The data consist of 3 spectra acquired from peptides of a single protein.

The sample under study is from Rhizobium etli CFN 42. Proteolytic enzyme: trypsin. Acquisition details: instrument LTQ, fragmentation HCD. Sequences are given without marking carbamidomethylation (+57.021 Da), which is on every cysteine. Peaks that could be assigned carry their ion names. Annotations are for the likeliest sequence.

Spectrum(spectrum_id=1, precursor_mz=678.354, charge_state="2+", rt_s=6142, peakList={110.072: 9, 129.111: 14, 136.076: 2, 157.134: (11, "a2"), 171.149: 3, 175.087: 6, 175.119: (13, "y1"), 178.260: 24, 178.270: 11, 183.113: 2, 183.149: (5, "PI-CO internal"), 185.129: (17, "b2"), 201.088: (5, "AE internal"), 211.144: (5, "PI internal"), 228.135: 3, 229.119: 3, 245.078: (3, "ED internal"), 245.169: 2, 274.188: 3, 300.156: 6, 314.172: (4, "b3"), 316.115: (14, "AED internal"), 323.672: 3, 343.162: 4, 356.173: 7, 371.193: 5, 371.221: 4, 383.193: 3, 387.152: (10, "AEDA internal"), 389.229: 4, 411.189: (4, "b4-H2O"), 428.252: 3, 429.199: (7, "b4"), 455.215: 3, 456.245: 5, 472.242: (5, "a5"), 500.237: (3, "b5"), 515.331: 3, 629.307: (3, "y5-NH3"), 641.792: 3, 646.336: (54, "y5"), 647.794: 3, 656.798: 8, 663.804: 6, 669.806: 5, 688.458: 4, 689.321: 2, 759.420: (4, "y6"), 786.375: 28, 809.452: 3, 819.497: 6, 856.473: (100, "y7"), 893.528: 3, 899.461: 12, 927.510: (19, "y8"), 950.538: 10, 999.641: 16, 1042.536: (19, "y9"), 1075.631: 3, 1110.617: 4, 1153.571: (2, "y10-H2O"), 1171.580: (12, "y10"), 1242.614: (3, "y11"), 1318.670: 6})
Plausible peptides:
#1 LAEDAPIPCTLR [0.99]

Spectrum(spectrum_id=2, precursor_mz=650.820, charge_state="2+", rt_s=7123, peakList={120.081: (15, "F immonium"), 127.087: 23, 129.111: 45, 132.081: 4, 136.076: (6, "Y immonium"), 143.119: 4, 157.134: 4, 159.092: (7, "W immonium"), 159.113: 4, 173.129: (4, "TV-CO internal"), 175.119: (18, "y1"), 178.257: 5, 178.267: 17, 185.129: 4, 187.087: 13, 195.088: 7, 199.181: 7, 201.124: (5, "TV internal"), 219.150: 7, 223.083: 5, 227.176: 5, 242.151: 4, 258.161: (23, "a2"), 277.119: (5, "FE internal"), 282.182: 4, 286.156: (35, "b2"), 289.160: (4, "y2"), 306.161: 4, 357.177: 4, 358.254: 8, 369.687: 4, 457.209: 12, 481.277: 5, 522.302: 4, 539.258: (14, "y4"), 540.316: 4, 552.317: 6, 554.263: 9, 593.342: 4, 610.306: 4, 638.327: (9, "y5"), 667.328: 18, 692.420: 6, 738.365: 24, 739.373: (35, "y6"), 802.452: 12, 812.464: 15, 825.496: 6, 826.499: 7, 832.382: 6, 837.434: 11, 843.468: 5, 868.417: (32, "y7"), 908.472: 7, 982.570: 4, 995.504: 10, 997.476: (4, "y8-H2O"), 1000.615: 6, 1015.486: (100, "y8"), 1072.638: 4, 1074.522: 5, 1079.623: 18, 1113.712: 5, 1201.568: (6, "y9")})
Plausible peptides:
#1 VWFETVSYNR [0.99]

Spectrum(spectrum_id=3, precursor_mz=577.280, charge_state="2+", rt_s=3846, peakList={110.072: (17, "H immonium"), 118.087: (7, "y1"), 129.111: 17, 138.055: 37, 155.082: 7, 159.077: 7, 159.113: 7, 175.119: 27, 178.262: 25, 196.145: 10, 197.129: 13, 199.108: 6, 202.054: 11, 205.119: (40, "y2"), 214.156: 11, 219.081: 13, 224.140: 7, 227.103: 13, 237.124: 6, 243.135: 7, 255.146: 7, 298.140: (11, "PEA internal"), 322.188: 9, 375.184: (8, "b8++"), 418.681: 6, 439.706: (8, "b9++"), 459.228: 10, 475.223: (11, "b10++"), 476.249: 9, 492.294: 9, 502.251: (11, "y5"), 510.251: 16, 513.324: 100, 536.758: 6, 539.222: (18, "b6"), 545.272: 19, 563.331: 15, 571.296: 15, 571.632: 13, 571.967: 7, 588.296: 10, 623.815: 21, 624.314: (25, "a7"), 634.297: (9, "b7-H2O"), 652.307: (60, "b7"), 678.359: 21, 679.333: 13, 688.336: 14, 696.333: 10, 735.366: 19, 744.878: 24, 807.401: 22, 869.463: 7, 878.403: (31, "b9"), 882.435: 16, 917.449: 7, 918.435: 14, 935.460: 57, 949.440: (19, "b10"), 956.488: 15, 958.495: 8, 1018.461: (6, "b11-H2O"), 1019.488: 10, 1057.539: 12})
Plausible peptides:
#1 SEGHGALPEASV [0.99]
Looks chimeric with: AM[Oxidation]QEDAAVFR (2+), giving 175.119 y1; 219.081 b2; 322.188 y2; 492.294 y4; 563.331 y5; 678.359 y6; 807.401 y7; 935.460 y8

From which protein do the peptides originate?
Plasmid stabilization protein (RHE_CH02002, Q2K8P9).

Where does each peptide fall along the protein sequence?
LAEDAPIPCTLR (94-105), VWFETVSYNR (199-208), SEGHGALPEASV (639-650).

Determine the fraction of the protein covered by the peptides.
34 of 650 residues; coverage 5%.